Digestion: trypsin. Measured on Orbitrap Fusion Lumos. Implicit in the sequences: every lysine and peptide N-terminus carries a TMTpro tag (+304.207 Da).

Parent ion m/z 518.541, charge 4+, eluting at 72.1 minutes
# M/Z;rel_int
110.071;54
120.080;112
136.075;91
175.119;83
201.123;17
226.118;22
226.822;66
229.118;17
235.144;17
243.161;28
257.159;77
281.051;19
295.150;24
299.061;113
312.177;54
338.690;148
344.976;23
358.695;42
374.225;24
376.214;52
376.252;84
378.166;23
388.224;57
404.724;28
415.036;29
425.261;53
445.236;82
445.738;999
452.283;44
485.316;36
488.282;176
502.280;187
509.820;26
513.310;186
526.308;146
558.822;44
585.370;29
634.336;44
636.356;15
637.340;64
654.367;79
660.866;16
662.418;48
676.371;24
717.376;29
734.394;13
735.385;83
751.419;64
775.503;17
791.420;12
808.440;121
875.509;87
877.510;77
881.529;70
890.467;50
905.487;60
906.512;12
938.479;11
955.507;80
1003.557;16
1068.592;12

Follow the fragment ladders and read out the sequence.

For the precursor at m/z 518.541 in charge state 4+, the neutral mass is 2070.135 Da.

y series, reading in from the C-terminus, initial value water plus a proton (19.018):
y1 175.119: +156.101 = R
y2 312.177: +137.058 = H
y3 425.261: +113.084 = L/I
y4 526.308: +101.047 = T
y5 654.367: +128.059 = Q
y6 751.419: +97.052 = P
y7 808.440: +57.021 = G
y8 955.507: +147.067 = F
y9 1068.592: +113.085 = L/I
From the final y ion to the full peptide (MH+): 1002.55 = residues left unassigned

Reading from the N-terminal end, the b series starts at a proton (1.007):
b1 376.252: +375.245 = A with the terminal +304.21
b2 513.310: +137.058 = H
b3 676.371: +163.061 = Y
b5 890.467: +214.096 = maybe D + V; order not shown
b6 1003.557: +113.090 = L/I

Partial sequence: AHY<214.096>LLFGPQTLHR. L stands for leucine or isoleucine, which have the same mass.

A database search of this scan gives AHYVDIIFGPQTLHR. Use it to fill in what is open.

- VD: calculated 214.095, observed 214.096
The peptide's calculated mass is 2070.134 Da.

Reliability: 99%
Interpreted peaks:
- 110.071: immonium H
- 120.080: immonium F
- 136.075: immonium Y
- 175.119: y1
- 201.123: internal DI-28
- 226.118: internal PQ
- 229.118: internal DI
- 257.159: b2^2+
- 295.150: y2-17
- 312.177: y2
- 338.690: b3^2+
- 376.214: y6^2+
- 376.252: b1
- 378.166: internal YVD
- 388.224: b4^2+
- 404.724: y7^2+
- 425.261: y3
- 445.738: b5^2+
- 485.316: a2
- 502.280: b6^2+
- 513.310: b2
- 526.308: y4
- 558.822: b7^2+
- 636.356: y5-18
- 637.340: y5-17
- 654.367: y5
- 660.866: b9^2+
- 676.371: b3
- 734.394: y6-17
- 751.419: y6
- 791.420: y7-17
- 808.440: y7
- 890.467: b5
- 938.479: y8-17
- 955.507: y8
- 1003.557: b6
- 1068.592: y9